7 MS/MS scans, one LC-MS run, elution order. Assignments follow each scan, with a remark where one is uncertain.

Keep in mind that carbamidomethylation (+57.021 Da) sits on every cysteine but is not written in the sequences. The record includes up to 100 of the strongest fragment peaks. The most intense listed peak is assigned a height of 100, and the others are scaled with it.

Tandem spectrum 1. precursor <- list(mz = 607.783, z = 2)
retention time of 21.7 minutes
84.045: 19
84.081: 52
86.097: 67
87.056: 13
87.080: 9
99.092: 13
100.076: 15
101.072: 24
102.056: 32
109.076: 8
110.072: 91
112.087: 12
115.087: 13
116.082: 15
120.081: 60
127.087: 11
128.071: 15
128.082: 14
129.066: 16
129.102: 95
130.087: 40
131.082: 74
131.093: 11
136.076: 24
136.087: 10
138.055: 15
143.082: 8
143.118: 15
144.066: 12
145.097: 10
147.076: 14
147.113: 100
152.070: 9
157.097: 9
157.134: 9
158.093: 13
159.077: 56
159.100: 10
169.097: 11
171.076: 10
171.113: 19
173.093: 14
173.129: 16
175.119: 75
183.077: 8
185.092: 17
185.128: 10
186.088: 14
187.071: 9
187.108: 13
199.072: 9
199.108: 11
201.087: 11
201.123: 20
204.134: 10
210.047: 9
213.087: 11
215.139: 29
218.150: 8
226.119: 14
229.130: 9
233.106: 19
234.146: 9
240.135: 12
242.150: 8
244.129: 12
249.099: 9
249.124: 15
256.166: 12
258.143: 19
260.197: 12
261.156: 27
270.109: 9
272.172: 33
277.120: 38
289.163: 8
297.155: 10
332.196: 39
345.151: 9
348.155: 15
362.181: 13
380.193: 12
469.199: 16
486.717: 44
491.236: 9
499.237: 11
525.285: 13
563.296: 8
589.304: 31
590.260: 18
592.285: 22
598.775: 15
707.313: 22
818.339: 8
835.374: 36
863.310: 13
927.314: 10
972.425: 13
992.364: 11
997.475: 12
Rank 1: EIHQDTW(ox)NR
Match probability: 0.90
Modified residues: oxidation on W7; Calculated mass: 1213.5476 Da; Intensity explained: 29%; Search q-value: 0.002
Annotated peaks:
y1 +R: 175.119
y2 +N: 289.163
y3 +W(ox): 491.236
y4 +T: 592.285
y5 +D: 707.313
y6 +Q: 835.374
y7 +H: 972.425
y7^2: 486.717
b3 +EIH: 380.193
y1-NH3: 158.093
y5-H2O^2: 345.151
y6-NH3: 818.339
b3-H2O: 362.181
a1: 102.056
a2: 215.139
prec-H2O^2: 598.775
imm. E-H2O: 84.045
imm. L/I: 86.097
imm. N: 87.056
imm. Q: 101.072
imm. H: 110.072
imm. R-NH3: 112.087

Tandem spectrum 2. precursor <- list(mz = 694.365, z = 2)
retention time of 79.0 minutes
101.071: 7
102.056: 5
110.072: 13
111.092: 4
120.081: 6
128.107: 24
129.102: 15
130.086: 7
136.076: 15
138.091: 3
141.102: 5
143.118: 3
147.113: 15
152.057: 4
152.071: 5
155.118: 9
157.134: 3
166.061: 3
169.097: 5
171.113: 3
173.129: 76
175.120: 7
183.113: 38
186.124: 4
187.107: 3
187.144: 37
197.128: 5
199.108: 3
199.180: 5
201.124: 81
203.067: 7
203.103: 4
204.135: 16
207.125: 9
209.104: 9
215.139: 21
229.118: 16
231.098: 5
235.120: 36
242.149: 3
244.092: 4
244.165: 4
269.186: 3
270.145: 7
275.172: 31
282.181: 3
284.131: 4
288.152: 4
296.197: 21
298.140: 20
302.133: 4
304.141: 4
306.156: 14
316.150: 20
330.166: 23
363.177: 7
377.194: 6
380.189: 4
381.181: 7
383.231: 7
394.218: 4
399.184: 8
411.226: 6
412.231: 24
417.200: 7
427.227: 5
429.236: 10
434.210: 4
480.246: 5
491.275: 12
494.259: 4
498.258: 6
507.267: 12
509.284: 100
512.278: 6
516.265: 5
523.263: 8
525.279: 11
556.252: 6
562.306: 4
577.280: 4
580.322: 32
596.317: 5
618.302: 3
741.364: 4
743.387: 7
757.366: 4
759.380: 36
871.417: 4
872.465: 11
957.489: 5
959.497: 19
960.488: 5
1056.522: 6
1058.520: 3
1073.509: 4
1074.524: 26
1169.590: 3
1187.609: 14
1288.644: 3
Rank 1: no reliable match

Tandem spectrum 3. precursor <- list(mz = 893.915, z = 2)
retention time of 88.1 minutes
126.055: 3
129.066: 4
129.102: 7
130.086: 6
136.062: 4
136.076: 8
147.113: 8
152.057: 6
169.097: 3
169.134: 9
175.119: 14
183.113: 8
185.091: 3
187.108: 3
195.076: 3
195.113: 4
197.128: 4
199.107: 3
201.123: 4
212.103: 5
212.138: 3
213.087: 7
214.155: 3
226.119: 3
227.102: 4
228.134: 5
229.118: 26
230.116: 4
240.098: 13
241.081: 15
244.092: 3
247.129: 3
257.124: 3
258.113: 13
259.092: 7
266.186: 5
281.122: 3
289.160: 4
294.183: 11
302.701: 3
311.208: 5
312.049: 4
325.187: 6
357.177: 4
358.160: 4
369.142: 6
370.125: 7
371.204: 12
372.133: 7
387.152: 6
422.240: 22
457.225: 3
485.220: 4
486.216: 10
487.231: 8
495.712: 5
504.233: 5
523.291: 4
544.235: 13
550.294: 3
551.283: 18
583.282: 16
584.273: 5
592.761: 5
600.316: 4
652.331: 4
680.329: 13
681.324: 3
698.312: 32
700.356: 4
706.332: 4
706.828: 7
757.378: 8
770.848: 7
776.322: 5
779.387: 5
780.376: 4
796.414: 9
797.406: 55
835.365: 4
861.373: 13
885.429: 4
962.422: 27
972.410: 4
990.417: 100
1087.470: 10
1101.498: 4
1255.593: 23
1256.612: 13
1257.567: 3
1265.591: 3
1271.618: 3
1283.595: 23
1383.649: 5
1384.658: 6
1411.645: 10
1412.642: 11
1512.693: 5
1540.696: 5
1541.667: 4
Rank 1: VDRPDDYEPPVQ(deam)QEV
Match probability: 0.75
Runners-up: VDRPDDYEPPVQQ(deam)EV - 0.25
Annotated peaks under the best match:
y2 +EV: 247.129
y4 +Q(deam)Q: 504.233
y6 +PV: 700.356
y7 +P: 797.406
b3 +VDR: 371.204
b5 +PD: 583.282
b6 +D: 698.312
b7 +Y: 861.373
b8 +E: 990.417
b8^2: 495.712
b9 +P: 1087.470
b9^2: 544.235
b10^2 +P: 592.761
b11 +V: 1283.595
b12 +Q(deam): 1412.642
b12^2: 706.828
b13 +Q: 1540.696
b13^2: 770.848
b14^2 +E: 835.365
y2-H2O: 229.118
y3-H2O: 357.177
y3-NH3: 358.160
y4-H2O: 486.216
y7-H2O: 779.387
y7-NH3: 780.376
b8-H2O: 972.410
b11-H2O: 1265.591
a2: 187.108
a8: 962.422
a11: 1255.593
a13: 1512.693
int(PV-CO): 169.134
int(PD-CO): 185.091
int(PP): 195.113
int(PV): 197.128
int(EP-CO): 199.107
int(PD): 213.087
int(EP): 227.102
int(PPV): 294.183
int(Q(deam)QE-H2O): 369.142
int(Q(deam)QE): 387.152
int(PPVQ(deam)Q): 551.283
int(PPVQ(deam)QE): 680.329
imm. Y: 136.076

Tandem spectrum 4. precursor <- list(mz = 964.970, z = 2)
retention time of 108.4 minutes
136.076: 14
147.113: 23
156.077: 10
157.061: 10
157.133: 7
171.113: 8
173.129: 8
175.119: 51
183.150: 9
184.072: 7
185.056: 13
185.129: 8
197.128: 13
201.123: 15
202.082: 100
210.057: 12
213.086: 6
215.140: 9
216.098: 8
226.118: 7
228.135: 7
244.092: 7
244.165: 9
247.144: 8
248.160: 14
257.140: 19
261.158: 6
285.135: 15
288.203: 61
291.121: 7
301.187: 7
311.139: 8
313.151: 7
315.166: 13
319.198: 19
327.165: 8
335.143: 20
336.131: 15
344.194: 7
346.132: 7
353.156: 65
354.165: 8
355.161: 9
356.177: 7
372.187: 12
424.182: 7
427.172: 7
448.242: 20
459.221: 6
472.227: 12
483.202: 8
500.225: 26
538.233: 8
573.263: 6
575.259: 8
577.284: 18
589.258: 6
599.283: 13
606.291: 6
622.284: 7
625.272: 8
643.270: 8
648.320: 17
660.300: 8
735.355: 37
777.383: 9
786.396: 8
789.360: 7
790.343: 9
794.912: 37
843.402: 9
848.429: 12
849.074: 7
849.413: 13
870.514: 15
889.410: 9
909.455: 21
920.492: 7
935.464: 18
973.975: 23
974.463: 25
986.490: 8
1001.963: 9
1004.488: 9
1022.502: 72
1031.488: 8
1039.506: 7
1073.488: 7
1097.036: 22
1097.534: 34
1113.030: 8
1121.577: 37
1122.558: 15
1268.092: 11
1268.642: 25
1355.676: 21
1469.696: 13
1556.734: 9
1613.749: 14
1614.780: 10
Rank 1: SNLGSNSFVSSLSAEEATK picked at isotope +1
Match probability: 0.99
Modified residues: none; Calculated mass: 1926.9171 Da; Intensity explained: 40%; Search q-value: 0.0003
Annotated peaks:
y1 +K: 147.113
y2 +T: 248.160
y3 +A: 319.198
y4 +E: 448.242
y5 +E: 577.284
y6 +A: 648.320
y7 +S: 735.355
y8 +L: 848.429
y9 +S: 935.464
y10 +S: 1022.502
y11 +V: 1121.577
y12 +F: 1268.642
y13 +S: 1355.676
y14 +N: 1469.696
y15 +S: 1556.734
y16 +G: 1613.749
b2 +SN: 202.082
b3 +L: 315.166
b4 +G: 372.187
b5 +S: 459.221
b6 +N: 573.263
b7 +S: 660.300
y3-H2O: 301.187
y10-H2O: 1004.488
b2-H2O: 184.072
b2-NH3: 185.056
b4-NH3: 355.161
b7-NH3: 643.270
b8-H2O: 789.360
b8-NH3: 790.343
b9-NH3: 889.410
a4: 344.194

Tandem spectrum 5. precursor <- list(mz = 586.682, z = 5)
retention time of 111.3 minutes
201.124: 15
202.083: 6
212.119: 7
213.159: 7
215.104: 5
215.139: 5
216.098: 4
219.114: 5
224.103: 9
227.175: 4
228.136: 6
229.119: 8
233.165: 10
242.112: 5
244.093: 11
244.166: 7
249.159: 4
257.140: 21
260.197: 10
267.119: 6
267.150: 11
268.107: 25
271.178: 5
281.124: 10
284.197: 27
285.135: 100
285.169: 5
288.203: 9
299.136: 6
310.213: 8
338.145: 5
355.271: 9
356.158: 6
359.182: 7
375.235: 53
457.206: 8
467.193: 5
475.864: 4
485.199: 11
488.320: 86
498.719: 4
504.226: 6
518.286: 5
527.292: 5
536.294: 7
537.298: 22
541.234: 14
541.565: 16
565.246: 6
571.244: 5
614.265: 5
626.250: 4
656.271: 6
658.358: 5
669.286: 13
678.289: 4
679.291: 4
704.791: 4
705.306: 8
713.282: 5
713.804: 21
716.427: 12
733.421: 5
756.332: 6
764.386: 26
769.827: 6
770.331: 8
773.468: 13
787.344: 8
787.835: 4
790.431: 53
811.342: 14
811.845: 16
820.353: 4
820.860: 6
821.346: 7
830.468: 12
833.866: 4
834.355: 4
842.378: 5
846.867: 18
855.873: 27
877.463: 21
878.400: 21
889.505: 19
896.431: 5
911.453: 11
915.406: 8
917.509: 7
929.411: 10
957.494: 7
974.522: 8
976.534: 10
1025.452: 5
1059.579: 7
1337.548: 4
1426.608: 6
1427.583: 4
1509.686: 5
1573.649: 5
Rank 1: FHPEDTHM(ox)YHGGITAFPGSGGEVLSLR picked at isotope +1
Match probability: 0.80
Runners-up: FHPEDTH(ox)MYHGGITAFPGSGGEVLSLR picked at isotope +1 - 0.10; FHPEDTHMYH(ox)GGITAFPGSGGEVLSLR picked at isotope +1 - 0.10
Annotated peaks under the best match:
y2 +LR: 288.203
y3 +S: 375.235
y4 +L: 488.320
y6 +EV: 716.427
y8 +GG: 830.468
y9 +S: 917.509
y10 +G: 974.522
y11^2 +P: 536.294
b2 +FH: 285.135
b5 +PED: 626.250
b10^2: 656.271
b12^2 +GG: 713.282
b12^3: 475.864
b13^2 +I: 769.827
b14^2 +T: 820.353
b15^2 +A: 855.873
b16^2 +F: 929.411
y2-NH3: 271.178
y10-NH3: 957.494
y11-H2O^2: 527.292
b14-H2O^2: 811.342
b15-H2O^2: 846.867
a2: 257.140
int(GSG): 202.083
int(PGS-H2O): 224.103
int(GGI): 228.136
int(PGS): 242.112
int(GGE): 244.093
int(PGSG): 299.136
int(PGSGG): 356.158
int(PGSGGE): 485.199
b13^2 13C: 770.331
b14-H2O^2 13C: 811.845
b14^2 13C: 820.860

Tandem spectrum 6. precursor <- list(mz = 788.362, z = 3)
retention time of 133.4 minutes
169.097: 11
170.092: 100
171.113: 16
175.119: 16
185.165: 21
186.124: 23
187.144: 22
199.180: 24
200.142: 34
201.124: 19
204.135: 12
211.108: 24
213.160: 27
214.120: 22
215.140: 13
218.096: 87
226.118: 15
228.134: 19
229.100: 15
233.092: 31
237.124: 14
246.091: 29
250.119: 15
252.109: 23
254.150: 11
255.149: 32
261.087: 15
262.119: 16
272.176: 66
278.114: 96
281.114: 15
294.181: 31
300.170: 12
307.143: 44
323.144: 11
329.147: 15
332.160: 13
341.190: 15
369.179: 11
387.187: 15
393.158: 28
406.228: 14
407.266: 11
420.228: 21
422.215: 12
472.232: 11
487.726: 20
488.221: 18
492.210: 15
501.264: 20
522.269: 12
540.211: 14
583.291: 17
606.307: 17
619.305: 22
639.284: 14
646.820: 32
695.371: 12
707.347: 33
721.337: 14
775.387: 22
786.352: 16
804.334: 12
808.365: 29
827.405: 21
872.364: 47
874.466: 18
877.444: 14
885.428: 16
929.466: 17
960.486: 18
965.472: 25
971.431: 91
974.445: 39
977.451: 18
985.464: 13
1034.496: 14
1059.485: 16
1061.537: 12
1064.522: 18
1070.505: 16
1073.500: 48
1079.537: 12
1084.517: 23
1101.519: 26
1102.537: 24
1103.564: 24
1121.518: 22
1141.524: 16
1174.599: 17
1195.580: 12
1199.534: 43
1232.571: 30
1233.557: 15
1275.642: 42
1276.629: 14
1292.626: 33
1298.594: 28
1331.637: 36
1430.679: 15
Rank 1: NMFNSSGGHVVMGDSFNSSLFK picked at isotope +1
Match probability: 0.90
Modified residues: none; Calculated mass: 2361.0518 Da; Intensity explained: 17%; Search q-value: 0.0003
Annotated peaks:
y2 +FK: 294.181
y3 +L: 407.266
y3^2: 204.135
y6 +NSS: 695.371
y8 +SF: 929.466
y10 +GD: 1101.519
y11 +M: 1232.571
y12 +V: 1331.637
y13 +V: 1430.679
y19^2: 985.464
b2 +NM: 246.091
b3 +F: 393.158
y13-NH3^2: 707.347
y14-H2O^2: 775.387
a2: 218.096

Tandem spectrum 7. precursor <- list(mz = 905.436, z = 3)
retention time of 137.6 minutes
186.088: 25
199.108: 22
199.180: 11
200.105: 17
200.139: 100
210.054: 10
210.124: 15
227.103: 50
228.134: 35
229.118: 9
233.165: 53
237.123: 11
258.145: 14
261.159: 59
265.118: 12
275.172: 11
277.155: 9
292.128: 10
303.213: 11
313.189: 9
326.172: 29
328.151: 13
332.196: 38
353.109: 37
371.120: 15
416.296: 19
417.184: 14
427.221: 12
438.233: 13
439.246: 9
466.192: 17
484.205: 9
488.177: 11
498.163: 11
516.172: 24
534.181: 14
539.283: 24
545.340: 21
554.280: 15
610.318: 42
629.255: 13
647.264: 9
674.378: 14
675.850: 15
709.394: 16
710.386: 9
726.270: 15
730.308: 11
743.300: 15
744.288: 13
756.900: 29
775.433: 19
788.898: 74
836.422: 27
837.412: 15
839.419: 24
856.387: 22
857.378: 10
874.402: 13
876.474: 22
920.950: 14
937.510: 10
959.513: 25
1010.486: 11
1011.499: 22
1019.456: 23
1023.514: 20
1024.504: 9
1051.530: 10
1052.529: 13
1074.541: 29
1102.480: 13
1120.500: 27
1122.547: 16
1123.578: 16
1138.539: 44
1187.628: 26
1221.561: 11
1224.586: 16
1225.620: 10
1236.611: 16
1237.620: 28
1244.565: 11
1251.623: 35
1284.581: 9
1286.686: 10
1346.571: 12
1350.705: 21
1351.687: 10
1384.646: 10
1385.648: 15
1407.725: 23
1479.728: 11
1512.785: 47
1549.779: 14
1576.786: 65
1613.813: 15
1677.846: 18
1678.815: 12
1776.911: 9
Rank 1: QVYD(-h2o)DGTLYTPEVLDM(ox)TTEELRK
Match probability: 0.40
Runners-up: QVYDD(-h2o)GTLYTPEVLDM(ox)TTEELRK - 0.40; QVYDDGT(-h2o)LYTPEVLDM(ox)TTEELRK - 0.10
Annotated peaks under the best match:
y2 +RK: 303.213
y3 +L: 416.296
y4 +E: 545.340
y5 +E: 674.378
y6 +T: 775.433
y7 +T: 876.474
y8 +M(ox): 1023.514
y9 +D: 1138.539
y10 +L: 1251.623
y11 +V: 1350.705
y11^2: 675.850
y12 +E: 1479.728
y13 +P: 1576.786
y13^2: 788.898
y14 +T: 1677.846
y14^2: 839.419
y15^2 +Y: 920.950
b2 +QV: 228.134
b8: 874.402
b22^2: 1284.581
y8-CH4SO: 959.513
y9-CH4SO: 1074.541
y10-CH4SO: 1187.628
y11-CH4SO: 1286.686
y13-CH4SO: 1512.785
y13-CH4SO^2: 756.900
b2-H2O: 210.124
b7-H2O: 743.300
b7-NH3: 744.288
b8-H2O: 856.387
b9-H2O: 1019.456
b10-H2O: 1120.500
b12-H2O: 1346.571
a2: 200.139
int(PEV): 326.172
int(TPE): 328.151
int(D(-h2o)DGT): 371.120
int(TPEV): 427.221
int(PEVLD): 554.280

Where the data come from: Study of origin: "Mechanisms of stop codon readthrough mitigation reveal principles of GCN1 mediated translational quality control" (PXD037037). The study covers Caenorhabditis elegans and Homo sapiens. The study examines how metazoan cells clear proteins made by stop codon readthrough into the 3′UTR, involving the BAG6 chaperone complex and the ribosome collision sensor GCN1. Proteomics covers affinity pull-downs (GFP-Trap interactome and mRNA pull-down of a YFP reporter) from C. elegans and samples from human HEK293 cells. Protein digestion was performed with trypsin. The mass spectrometer used was Q Exactive HF, with HCD as the fragmentation method.